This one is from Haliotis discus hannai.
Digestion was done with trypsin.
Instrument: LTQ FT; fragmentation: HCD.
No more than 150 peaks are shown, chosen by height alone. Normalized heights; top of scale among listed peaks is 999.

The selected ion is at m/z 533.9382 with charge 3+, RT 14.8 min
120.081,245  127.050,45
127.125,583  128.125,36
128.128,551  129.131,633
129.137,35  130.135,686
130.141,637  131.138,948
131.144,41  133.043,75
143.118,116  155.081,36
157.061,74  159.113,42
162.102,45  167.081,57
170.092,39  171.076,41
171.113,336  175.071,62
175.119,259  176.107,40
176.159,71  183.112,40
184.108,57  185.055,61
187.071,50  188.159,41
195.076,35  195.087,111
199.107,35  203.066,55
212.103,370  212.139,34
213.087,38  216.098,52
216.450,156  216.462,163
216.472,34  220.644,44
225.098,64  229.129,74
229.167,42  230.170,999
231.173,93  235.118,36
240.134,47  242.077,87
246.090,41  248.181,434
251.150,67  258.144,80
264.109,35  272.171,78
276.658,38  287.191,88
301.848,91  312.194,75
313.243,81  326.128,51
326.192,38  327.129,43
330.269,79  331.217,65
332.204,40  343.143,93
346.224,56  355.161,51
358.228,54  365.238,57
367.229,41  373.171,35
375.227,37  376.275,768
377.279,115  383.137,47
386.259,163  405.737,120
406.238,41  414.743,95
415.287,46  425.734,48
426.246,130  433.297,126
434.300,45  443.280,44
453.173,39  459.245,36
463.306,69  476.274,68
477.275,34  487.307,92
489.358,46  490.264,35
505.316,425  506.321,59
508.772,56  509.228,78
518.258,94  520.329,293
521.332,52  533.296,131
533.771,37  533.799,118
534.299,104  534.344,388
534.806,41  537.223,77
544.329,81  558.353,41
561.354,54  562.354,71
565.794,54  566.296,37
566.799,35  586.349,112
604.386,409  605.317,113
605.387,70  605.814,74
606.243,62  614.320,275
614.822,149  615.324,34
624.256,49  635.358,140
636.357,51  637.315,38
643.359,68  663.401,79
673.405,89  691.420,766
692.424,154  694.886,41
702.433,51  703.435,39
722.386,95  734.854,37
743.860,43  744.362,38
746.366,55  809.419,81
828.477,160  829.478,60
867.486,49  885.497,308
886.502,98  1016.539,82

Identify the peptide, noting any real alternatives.
LGSDPNMGHSVEK(+229.16) - almost certain, 99%

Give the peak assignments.
376.275 (y1), 505.316 (y2), 604.386 (y3), 691.420 (y4), 828.477 (y5), 414.743 (y5^2+), 885.497 (y6), 1016.539 (y7), 508.772 (y7^2+), 565.794 (y8^2+), 614.320 (y9^2+), 743.860 (y12^2+), 171.113 (b2), 258.144 (b3), 373.171 (b4), 487.307 (y2-H2O), 673.405 (y4-H2O), 405.737 (y5-H2O^2+), 867.486 (y6-H2O), 605.317 (y9-H2O^2+), 734.854 (y12-H2O^2+), 240.134 (b3-H2O), 355.161 (b4-H2O), 143.118 (a2), 326.128 (internal MGH), 327.129 (internal DPN), 343.143 (internal PNM), 537.223 (internal PNMGH), 624.256 (internal PNMGHS), 230.170 (whole tag), 127.125 (reporter ion), 128.125 (reporter ion), 128.128 (reporter ion), 129.131 (reporter ion), 129.137 (reporter ion), 130.135 (reporter ion), 130.141 (reporter ion), 131.138 (reporter ion), 131.144 (reporter ion), 231.173 (whole tag iso1), 377.279 (y1 iso1), 406.238 (y5-H2O^2+ iso1), 506.321 (y2 iso1), 566.296 (y8^2+ iso1), 566.799 (y8^2+ iso2), 605.387 (y3 iso1), 605.814 (y9-H2O^2+ iso1), 614.822 (y9^2+ iso1), 615.324 (y9^2+ iso2), 692.424 (y4 iso1), 744.362 (y12^2+ iso1), 829.478 (y5 iso1), 886.502 (y6 iso1)